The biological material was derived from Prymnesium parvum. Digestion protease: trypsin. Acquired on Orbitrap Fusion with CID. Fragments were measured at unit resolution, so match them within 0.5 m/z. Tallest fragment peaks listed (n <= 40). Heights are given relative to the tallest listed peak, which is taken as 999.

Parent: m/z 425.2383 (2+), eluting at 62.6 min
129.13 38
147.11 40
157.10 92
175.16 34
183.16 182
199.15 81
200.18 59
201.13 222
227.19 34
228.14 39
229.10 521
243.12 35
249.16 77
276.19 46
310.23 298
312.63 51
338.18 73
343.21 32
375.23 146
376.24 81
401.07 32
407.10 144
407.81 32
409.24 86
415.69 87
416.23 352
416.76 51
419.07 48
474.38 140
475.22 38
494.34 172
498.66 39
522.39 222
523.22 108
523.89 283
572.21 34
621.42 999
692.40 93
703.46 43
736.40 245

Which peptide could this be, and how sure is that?
LDFVVEK
Certainty: 0.99
Could also be: none close

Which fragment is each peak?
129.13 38 y1-H2O
147.11 40 y1
157.10 92 unassigned
175.16 34 unassigned
183.16 182 unassigned
199.15 81 unassigned
200.18 59 unassigned
201.13 222 a2
227.19 34 unassigned
228.14 39 unassigned
229.10 521 b2
243.12 35 unassigned
249.16 77 unassigned
276.19 46 y2
310.23 298 unassigned
312.63 51 unassigned
338.18 73 unassigned
343.21 32 unassigned
375.23 146 y3
376.24 81 b3
401.07 32 unassigned
407.10 144 unassigned
407.81 32 unassigned
409.24 86 unassigned
415.69 87 unassigned
416.23 352 prec-H2O^2
416.76 51 unassigned
419.07 48 unassigned
474.38 140 y4
475.22 38 unassigned
494.34 172 unassigned
498.66 39 unassigned
522.39 222 unassigned
523.22 108 unassigned
523.89 283 unassigned
572.21 34 unassigned
621.42 999 y5
692.40 93 unassigned
703.46 43 b6
736.40 245 y6